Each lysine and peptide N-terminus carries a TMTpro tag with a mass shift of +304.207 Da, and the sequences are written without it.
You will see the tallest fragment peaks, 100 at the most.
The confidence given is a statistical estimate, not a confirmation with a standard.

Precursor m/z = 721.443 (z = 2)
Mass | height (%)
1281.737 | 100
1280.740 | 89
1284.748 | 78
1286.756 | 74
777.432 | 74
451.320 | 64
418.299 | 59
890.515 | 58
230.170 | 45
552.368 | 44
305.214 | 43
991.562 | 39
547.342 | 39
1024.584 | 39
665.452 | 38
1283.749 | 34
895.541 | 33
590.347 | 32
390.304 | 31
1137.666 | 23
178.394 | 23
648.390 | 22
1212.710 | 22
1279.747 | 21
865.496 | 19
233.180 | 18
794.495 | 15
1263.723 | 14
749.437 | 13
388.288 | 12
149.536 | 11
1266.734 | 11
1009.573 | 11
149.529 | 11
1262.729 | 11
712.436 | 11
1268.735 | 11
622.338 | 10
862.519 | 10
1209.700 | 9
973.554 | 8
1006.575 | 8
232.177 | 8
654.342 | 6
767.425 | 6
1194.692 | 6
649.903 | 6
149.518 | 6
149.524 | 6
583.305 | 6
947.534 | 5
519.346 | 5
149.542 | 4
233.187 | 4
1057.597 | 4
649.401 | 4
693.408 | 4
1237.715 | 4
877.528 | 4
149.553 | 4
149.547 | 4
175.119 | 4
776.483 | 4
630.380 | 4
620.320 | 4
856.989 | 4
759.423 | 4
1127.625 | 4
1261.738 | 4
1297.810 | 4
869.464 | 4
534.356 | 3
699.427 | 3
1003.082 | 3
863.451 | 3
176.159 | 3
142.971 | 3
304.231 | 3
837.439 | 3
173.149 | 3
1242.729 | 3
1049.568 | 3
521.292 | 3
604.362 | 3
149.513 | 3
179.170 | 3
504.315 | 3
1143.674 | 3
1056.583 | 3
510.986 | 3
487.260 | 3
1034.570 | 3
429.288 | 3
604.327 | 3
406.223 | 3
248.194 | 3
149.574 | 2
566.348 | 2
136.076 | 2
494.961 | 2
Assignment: IETELTK
Posterior probability: 99%
Modified residues: only the fixed ones
Molecular formula: C52[13C]14H114N10[15N]4O20
Monoisotopic mass: 1440.8685 Da
Matched intensity: 43%
Bonds covered: 6 of 6
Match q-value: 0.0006
Neutral mass: 1440.871 Da
Peak labels: 777.43 = b4, 451.32 = y1, 418.30 = b1, 890.52 = b5, 552.37 = y2, 305.21 = tag ion, 991.56 = b6, 547.34 = b2, 1024.58 = y6, 665.45 = y3, 895.54 = y5, 390.30 = a1, 648.39 = b3, 794.50 = y4, 749.44 = a4, 712.44 = precursor-H2O 2+, 862.52 = a5, 973.55 = b6-H2O, 1006.58 = y6-H2O, 519.35 = a2, 877.53 = y5-H2O, 776.48 = y4-H2O, 630.38 = b3-H2O, 759.42 = b4-H2O, 534.36 = y2-H2O

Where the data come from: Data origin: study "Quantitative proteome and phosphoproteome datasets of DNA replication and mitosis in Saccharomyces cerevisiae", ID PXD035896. The sample was prepared from Saccharomyces cerevisiae. Cells harvested by centrifugation, rinsed with 20% TCA, digested, TMT-labelled and multiplexed; proteome and phosphopeptide-enriched fractions analysed on Orbitrap Fusion Lumos and Orbitrap Eclipse. Experimental condition: strain: W303; material: cells; genotype: wild type; medium: YEPD (yeast extract, peptone, glucose); method: TMT isobaric labelling. Protein cleavage by trypsin. Dissociation method: HCD.